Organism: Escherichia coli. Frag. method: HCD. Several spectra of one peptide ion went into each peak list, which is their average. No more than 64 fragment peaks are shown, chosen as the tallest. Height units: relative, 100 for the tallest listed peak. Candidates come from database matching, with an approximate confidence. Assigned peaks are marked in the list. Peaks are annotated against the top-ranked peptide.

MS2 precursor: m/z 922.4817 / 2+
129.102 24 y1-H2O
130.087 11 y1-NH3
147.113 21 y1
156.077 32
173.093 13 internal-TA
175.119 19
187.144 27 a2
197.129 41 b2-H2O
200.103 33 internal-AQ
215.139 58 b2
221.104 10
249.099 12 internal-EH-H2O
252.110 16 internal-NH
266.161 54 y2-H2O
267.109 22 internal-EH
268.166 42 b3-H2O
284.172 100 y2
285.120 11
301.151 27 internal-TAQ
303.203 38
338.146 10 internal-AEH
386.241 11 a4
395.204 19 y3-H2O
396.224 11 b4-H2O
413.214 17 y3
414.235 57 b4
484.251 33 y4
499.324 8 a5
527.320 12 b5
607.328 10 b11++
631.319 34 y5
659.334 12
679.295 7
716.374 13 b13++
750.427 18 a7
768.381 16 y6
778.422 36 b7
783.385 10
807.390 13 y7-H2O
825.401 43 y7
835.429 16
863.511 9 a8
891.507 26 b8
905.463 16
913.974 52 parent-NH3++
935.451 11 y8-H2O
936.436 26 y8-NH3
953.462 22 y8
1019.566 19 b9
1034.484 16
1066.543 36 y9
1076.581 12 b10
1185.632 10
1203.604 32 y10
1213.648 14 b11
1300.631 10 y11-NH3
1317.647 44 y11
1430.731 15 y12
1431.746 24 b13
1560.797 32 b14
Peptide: LTAQINHLQGHFAEHK - 99%
Matched intensity: 86%
Bonds covered: 13 of 15
Protein: Small ribosomal subunit protein uS15 (rpsO, P0ADZ4)